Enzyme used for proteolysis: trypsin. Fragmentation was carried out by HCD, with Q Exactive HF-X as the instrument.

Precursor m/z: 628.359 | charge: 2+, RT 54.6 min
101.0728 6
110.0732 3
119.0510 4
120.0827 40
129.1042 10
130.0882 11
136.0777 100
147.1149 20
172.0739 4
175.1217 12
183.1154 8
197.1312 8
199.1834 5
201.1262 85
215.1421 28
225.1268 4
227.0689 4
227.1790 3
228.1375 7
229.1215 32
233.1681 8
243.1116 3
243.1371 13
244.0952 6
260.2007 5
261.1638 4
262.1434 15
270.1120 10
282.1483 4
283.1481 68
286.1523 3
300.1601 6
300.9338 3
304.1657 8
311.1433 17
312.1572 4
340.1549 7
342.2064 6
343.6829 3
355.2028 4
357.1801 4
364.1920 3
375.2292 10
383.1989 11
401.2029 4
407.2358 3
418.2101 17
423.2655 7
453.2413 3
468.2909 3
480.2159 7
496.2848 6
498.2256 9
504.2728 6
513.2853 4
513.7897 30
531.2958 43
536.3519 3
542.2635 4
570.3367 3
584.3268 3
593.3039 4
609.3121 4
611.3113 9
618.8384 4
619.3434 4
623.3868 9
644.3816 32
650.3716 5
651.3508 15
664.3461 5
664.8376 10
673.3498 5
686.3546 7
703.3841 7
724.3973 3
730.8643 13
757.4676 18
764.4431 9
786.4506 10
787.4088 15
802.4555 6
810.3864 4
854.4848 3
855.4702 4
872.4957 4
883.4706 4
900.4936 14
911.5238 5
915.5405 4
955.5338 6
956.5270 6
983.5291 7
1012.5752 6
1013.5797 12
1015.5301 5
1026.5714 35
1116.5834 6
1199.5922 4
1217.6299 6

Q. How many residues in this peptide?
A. Peptide length = 10 residues.

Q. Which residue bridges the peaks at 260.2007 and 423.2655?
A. The gap comes to 163.0648. The residue that fits is tyrosine (Y), residue mass 163.0633.

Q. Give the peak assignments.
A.
y1-H2O	129.1042
y1-NH3	130.0882
imm(Y)	136.0777
y1	147.1149
a2	215.1421
b2-H2O	225.1268
b2	243.1371
y2	260.2007
int(YSL)	364.1920
y3	423.2655
b4-NH3	453.2413
y4	536.3519
y5	623.3868
y6	786.4506
y7-NH3	883.4706
y7	900.4936
y8	1013.5797

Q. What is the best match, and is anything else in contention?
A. ELLNYSLYIK 99%
Probable second peptide in the scan: YFLDQTTNHIFELDK [z=3] - y2 262.1434, b2 311.1433, y3 375.2292, y4 504.2728, y8 1015.5301, y9 1116.5834, y10 1217.6299